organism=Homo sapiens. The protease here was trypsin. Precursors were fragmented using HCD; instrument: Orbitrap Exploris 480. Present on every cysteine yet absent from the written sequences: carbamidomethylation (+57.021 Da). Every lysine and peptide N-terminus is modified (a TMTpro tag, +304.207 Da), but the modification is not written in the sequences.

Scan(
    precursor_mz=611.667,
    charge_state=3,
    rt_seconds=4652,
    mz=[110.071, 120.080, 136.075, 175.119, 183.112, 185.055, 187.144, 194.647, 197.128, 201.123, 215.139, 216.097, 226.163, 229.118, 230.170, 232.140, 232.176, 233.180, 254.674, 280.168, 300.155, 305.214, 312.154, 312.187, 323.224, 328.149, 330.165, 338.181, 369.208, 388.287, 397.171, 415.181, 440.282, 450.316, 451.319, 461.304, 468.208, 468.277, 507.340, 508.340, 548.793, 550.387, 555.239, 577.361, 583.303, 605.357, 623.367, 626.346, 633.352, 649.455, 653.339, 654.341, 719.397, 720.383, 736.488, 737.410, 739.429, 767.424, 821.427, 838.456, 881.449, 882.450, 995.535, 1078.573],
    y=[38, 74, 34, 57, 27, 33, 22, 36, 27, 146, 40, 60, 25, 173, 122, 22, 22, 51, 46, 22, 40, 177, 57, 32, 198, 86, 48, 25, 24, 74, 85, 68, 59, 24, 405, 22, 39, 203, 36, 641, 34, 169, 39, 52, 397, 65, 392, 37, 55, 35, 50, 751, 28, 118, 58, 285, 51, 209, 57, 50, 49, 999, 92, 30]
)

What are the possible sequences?
YN(+0.98)ALDLTNN(+0.98)GK 0.99

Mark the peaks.
imm. Y (136.075), int. LT-CO (187.144), int. LT-H2O (197.128), int. LD-CO (201.123), int. LT (215.139), int. TN (216.097), y1(2+) (226.163), int. LD (229.118), y2(2+) (254.674), int. N(+0.98)AL (300.155), cleaved tag (305.214), int. DLT-H2O (312.154), y3(2+) (312.187), int. DLT (330.165), y4(2+) (369.208), int. N(+0.98)ALD (415.181), a1 (440.282), y1 (451.319), b1 (468.277), y2 (508.340), b2 (583.303), y3-H2O (605.357), y3 (623.367), a3 (626.346), b3 (654.341), y4-H2O (719.397), y4-NH3 (720.383), y4 (737.410), a4 (739.429), b4 (767.424), y5-NH3 (821.427), y5 (838.456), b5 (882.450), b6 (995.535), b7-H2O (1078.573)

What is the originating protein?
Apolipoprotein B-100 (APOB, P04114), residues 1803 to 1813.